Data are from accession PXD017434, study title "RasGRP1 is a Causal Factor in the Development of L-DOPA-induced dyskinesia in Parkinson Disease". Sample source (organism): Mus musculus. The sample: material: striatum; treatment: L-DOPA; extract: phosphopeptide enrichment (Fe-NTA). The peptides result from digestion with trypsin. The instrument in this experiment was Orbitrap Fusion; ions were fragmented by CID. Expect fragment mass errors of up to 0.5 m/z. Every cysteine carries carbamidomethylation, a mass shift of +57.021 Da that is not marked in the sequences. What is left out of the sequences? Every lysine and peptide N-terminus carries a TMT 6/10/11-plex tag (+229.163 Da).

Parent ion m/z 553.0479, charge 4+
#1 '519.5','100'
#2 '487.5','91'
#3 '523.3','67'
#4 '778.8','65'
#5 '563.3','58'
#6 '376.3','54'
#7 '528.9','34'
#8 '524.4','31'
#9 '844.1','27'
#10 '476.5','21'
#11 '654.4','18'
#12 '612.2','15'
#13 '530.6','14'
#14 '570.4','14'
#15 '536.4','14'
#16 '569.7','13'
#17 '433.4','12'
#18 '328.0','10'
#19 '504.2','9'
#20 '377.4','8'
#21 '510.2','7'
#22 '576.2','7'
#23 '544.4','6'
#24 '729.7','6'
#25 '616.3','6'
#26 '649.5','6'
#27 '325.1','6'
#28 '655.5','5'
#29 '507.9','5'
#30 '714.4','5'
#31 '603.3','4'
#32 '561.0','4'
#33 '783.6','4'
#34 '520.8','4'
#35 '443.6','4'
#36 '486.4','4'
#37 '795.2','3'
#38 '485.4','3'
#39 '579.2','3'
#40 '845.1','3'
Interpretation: KRFT(+79.97)PEEEMFK
Est. probability: 0.99
Modifications: phosphorylation on T4
Formula: C89[13C]12H161N19[15N]3O28PS
Calculated monoisotopic mass: 2208.1623 Da
Matched intensity: 86%
Protein's organism: Mus musculus
Neutral mass: 2208.162 Da
Order not fixed by the main ion series: K1-T4, P5-E6
Labelled peaks: 328.0 = y3++; 376.3 = y1; 377.4 = y1 isotope; 433.4 = b6+++; 476.5 = b7+++; 487.5 = b4-H3PO4++; 519.5 = b8+++; 523.3 = y2; 524.4 = y2 isotope; 528.9 = precursor-H3PO4++++; 530.6 = b9-H3PO4+++; 563.3 = b9+++; 569.7 = y7++; 612.2 = b10+++; 649.5 = b6++; 654.4 = y3; 655.5 = y3 isotope; 729.7 = b8-H3PO4++; 778.8 = b8++; 783.6 = y4; 795.2 = b9-H3PO4++; 844.1 = b9++